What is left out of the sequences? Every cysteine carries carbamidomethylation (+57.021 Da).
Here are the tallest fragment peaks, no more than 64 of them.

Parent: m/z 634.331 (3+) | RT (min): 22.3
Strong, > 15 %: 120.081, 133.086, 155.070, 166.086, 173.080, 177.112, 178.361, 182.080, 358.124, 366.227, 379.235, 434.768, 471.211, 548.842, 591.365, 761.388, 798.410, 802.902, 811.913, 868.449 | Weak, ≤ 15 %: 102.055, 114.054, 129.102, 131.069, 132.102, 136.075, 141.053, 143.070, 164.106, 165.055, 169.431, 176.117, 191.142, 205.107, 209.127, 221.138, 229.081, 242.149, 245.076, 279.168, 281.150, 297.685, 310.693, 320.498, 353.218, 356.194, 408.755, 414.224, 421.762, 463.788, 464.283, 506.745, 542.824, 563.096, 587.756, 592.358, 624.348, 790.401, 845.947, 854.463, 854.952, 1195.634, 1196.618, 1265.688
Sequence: [+42.0106]-ADEIAKAQVARPGGDTIF
Probability correct: 90%
Alternative assignments: -
Calculated mass: 1899.9690 Da | Cleavages seen: 8 of 17 | Measured neutral mass: 1899.971 Da
Peak annotations: {"166.09": "y1", "120.08": "imm(F)", "811.91": "b16^2", "802.90": "b16-H2O^2", "358.12": "b3", "761.39": "b15^2", "471.21": "b4", "868.45": "b17^2", "1195.63": "b11", "229.08": "b2", "102.06": "imm(E)", "114.05": "b1", "279.17": "y2"}

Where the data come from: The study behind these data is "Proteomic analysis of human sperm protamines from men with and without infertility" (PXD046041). Organism(s): Homo sapiens. Proteolytic enzyme: chymotrypsin. Analysis was carried out on Orbitrap Fusion Lumos.